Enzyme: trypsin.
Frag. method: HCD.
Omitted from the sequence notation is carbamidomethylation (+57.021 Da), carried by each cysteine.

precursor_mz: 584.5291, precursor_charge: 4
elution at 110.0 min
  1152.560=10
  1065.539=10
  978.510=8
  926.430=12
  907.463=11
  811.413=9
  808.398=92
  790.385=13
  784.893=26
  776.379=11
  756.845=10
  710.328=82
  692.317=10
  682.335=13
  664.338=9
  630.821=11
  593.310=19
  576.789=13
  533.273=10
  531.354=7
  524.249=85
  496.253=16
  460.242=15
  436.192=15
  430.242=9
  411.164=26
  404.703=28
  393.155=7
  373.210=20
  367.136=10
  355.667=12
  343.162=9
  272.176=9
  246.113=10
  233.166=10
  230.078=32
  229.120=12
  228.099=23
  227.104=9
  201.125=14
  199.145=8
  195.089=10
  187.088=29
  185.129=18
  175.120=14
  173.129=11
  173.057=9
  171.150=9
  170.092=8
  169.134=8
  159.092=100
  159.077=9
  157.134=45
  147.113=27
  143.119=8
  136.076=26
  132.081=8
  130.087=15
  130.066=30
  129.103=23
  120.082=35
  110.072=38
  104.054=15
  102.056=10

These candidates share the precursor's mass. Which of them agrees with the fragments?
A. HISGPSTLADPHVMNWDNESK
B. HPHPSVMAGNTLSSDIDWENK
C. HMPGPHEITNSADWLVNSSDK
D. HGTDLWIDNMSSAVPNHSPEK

HGTDLWIDNMSSAVPNHSPEK, labeled D.

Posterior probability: 99%
Fragment annotation: 102.056 (immonium E) | 104.054 (immonium M) | 110.072 (immonium H) | 129.103 (y(1)-18) | 130.087 (y(1)-17) | 147.113 (y(1)) | 159.077 (int(GT)) | 159.092 (immonium W) | 195.089 (b(2)) | 201.125 (int(DL-28)) | 227.104 (int(PE)) | 229.120 (int(DL)) | 230.078 (int(DN)) | 343.162 (int(IDN)) | 355.667 (b(6)^2+) | 373.210 (y(3)) | 393.155 (b(4)-18) | 404.703 (y(7)^2+) | 411.164 (b(4)) | 460.242 (y(4)) | 496.253 (a(5)) | 524.249 (b(5)) | 533.273 (y(10)^2+) | 576.789 (y(11)^2+) | 682.335 (a(6)) | 692.317 (b(6)-18) | 710.328 (b(6)) | 756.845 (y(14)^2+) | 790.385 (y(7)-18) | 808.398 (y(7)) | 907.463 (y(8)) | 978.510 (y(9)) | 1065.539 (y(10)) | 1152.560 (y(11))